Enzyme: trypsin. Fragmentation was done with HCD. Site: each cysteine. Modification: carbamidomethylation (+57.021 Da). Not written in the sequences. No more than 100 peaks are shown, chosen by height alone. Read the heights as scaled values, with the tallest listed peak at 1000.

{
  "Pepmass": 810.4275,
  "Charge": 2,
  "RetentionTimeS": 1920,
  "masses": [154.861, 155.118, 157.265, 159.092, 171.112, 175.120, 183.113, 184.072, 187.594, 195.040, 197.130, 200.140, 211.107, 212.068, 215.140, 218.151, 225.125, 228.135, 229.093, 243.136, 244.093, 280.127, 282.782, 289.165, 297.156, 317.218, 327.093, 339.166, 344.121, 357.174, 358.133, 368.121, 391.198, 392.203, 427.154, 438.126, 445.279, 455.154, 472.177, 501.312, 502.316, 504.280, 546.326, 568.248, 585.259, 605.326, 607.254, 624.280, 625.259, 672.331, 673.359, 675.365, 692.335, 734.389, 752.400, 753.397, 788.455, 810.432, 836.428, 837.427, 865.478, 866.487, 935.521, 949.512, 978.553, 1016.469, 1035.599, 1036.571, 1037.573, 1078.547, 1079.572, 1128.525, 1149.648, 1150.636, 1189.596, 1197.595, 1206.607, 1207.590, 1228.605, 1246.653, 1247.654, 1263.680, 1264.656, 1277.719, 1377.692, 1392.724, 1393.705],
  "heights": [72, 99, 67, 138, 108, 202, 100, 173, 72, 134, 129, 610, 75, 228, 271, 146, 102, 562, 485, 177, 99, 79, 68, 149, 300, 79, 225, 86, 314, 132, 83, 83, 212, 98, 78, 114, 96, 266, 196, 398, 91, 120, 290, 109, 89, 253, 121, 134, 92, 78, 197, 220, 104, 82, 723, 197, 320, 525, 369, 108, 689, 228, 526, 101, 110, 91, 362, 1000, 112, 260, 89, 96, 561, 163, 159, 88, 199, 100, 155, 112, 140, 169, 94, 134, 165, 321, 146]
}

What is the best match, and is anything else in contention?
EINNNGLIFTTVER
How sure: confident

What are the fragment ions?
175.120 (y_1); 215.140 (a_2); 225.125 (b_2-H2O); 243.136 (b_2); 339.166 (b_3-H2O); 357.174 (b_3); 504.280 (y_4); 568.248 (b_5-NH3); 585.259 (b_5); 605.326 (y_5); 624.280 (b_6-H2O); 625.259 (b_6-NH3); 734.389 (y_6-H2O); 752.400 (y_6); 753.397 (y_6 13C); 865.478 (y_7); 866.487 (y_7 13C); 978.553 (y_8); 1035.599 (y_9); 1149.648 (y_10); 1246.653 (y_11-NH3); 1247.654 (y_11-NH3 13C); 1263.680 (y_11); 1377.692 (y_12)
Probable second peptide in the scan: NNDQLTFLETQVAK (2+), giving 218.151 (y_2); 229.093 (b_2); 317.218 (y_3); 344.121 (b_3); 445.279 (y_4); 472.177 (b_4); 546.326 (y_5); 675.365 (y_6); 788.455 (y_7); 935.521 (y_8); 1036.571 (y_9); 1277.719 (y_11)